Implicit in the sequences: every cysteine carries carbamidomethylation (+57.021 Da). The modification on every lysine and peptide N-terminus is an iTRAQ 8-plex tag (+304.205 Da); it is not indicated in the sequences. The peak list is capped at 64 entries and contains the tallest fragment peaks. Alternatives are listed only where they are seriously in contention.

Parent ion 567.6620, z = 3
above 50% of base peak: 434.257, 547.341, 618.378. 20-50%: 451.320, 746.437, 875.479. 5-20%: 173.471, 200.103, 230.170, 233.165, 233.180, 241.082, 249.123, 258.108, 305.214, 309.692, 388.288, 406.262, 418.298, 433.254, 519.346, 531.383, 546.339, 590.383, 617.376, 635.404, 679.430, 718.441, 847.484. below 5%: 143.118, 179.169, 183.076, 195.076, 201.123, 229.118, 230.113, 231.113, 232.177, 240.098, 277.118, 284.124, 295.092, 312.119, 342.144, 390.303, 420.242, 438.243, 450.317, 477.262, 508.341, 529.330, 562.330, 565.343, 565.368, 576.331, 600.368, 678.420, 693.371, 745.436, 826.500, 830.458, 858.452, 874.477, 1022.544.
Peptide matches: {"EIAQEFLDK": "99%"}
Monoisotopic mass: 1699.9606 Da
Error: +2.1 ppm
Share of listed intensity explained: 76%
Bond coverage: 7 of 8
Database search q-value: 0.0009
Source protein: 4-nitrophenylphosphatase (PHO13, P19881)
Position in protein: 15-23
Annotation:
- 451.320: y(1) +K
- 679.430: y(3) +LD
- 826.500: y(4) +F
- 434.257: b(1) +E
- 547.341: b(2) +I
- 618.378: b(3) +A
- 746.437: b(4) +Q
- 875.479: b(5) +E
- 1022.544: b(6) +F
- 529.330: b(2)-H2O
- 600.368: b(3)-H2O
- 858.452: b(5)-NH3
- 406.262: a(1)
- 519.346: a(2)
- 590.383: a(3)
- 718.441: a(4)
- 847.484: a(5)
- 200.103: internal AQ
- 201.123: internal LD-CO
- 229.118: internal LD
- 230.113: internal QE-CO
- 240.098: internal QE-H2O
- 249.123: internal EF-CO
- 258.108: internal QE
- 277.118: internal EF
- 305.214: tag ion

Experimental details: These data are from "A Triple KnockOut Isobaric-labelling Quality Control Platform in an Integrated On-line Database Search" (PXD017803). The origin of the sample is Saccharomyces cerevisiae. Digestion: trypsin. Frag. method: HCD.